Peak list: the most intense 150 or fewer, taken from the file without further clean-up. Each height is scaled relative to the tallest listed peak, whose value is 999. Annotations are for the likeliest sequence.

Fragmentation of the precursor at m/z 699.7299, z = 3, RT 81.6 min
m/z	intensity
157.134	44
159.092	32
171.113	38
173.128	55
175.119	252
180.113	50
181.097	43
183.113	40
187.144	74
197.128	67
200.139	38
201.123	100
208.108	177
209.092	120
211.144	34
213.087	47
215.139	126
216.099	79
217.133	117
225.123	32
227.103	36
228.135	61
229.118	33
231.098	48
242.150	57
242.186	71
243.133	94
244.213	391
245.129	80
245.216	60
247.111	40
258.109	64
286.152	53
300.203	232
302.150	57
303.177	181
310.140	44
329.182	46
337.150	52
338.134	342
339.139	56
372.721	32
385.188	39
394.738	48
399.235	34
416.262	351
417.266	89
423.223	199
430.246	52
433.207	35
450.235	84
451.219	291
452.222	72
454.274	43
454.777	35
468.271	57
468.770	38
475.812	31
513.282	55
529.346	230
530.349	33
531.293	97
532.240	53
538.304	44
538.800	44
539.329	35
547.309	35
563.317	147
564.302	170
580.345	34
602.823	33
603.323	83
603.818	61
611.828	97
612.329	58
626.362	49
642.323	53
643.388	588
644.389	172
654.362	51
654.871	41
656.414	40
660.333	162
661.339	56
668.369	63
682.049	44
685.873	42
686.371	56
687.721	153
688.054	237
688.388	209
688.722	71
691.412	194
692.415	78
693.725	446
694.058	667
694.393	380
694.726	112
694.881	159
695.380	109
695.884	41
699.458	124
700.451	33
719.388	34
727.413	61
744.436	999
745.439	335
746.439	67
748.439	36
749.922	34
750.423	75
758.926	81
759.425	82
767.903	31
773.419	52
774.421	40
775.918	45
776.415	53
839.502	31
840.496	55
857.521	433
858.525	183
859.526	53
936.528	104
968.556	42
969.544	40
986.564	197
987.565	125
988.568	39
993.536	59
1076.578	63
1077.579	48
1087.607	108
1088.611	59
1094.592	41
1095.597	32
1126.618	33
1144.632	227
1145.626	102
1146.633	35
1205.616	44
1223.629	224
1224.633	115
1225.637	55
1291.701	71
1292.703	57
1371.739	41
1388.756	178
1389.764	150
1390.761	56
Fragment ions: 175.119 = y_1 +R; 303.177 = y_2 +Q; 416.262 = y_3 +L; 529.346 = y_4 +I; 643.388 = y_5 +N; 744.436 = y_6 +T; 372.721 = y_6++; 857.521 = y_7 +L; 986.564 = y_8 +E; 1087.607 = y_9 +T; 1144.632 = y_10 +G; 1291.701 = y_11 +F; 1388.756 = y_12 +P; 694.881 = y_12++; 758.926 = y_13++ +K; 936.528 = y_16++ +ELL; 286.152 = y_2-NH3; 399.235 = y_3-NH3; 626.362 = y_5-NH3; 727.413 = y_6-NH3; 839.502 = y_7-H2O; 840.496 = y_7-NH3; 968.556 = y_8-H2O; 969.544 = y_8-NH3; 1126.618 = y_10-H2O; 1371.739 = y_12-NH3; 685.873 = y_12-H2O++; 686.371 = y_12-NH3++; 749.922 = y_13-H2O++; 208.108 = b_2-H2O; 209.092 = b_2-NH3; 337.150 = b_3-H2O; 338.134 = b_3-NH3; 450.235 = b_4-H2O; 451.219 = b_4-NH3; 563.317 = b_5-H2O; 564.302 = b_5-NH3; 691.412 = b_6-H2O; 394.738 = b_7-H2O++; 468.271 = b_8-H2O++; 993.536 = b_9-NH3; 1094.592 = b_10-NH3; 547.309 = b_10-H2O++; 1223.629 = b_11-NH3; 611.828 = b_11-H2O++; 668.369 = b_12-H2O++; 719.388 = b_13-NH3++; 775.918 = b_14-H2O++; 693.725 = precursor-H2O+++; 694.058 = precursor-NH3+++; 187.144 = internal LT-CO; 197.128 = internal LT-H2O; 200.139 = internal NI-CO; 213.087 = internal TE-H2O; 215.139 = internal LT; 216.099 = internal TN; 217.133 = internal PF-CO; 225.123 = internal EL-H2O; 227.103 = internal PE; 228.135 = internal NI; 231.098 = internal TE; 242.150 = internal LQ; 242.186 = internal LK; 243.133 = internal EL; 245.129 = internal PF; 302.150 = internal PFG; 329.182 = internal LTN; 430.246 = internal KPFG; 532.240 = internal PFGTE; 339.139 = b_3-NH3 isotope; 417.266 = y_3 isotope; 452.222 = b_4-NH3 isotope; 468.770 = b_8-H2O++ isotope; 530.349 = y_4 isotope; 612.329 = b_11-H2O++ isotope; 644.389 = y_5 isotope; 692.415 = b_6-H2O isotope; 694.393 = precursor-NH3+++ isotope; 694.726 = precursor-NH3+++ 2nd isotope; 695.380 = y_12++ isotope; 695.884 = y_12++ 2nd isotope; 745.439 = y_6 isotope; 746.439 = y_6 2nd isotope; 759.425 = y_13++ isotope; 776.415 = b_14-H2O++ isotope; 858.525 = y_7 isotope; 859.526 = y_7 2nd isotope; 987.565 = y_8 isotope; 988.568 = y_8 2nd isotope; 1088.611 = y_9 isotope; 1095.597 = b_10-NH3 isotope; 1145.626 = y_10 isotope; 1146.633 = y_10 2nd isotope; 1224.633 = b_11-NH3 isotope; 1225.637 = b_11-NH3 2nd isotope; 1292.703 = y_11 isotope; 1389.764 = y_12 isotope; 1390.761 = y_12 2nd isotope
Peptide candidates:
  QPELLKPFGTELTNILQR, 99%
PTMs: none; Calculated monoisotopic mass: 2096.1630 Da; Mass error: +2.3 ppm; Intensity explained: 76%; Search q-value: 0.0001; From protein: AP-2 complex subunit alpha (EHI_153240, A0A8U0WPD3); Residues: 216-233; Protein's organism: Entamoeba histolytica; Observed mass: 2096.168 Da; Stretches of unproven order: Q1-P2, E3-L5

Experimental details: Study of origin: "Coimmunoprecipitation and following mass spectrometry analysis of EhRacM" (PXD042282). The sample derives from Entamoeba histolytica HM-1:IMSS. Conditions of this sample: strain: HM-1:IMSS; material: trophozoites; genotype: empty vector (pEhEx-HA mock); treatment: DSP crosslinking; medium: BIS medium; extract: anti-HA co-immunoprecipitation eluate. The digest was prepared with trypsin. The mass spectrometer was Orbitrap Fusion Lumos.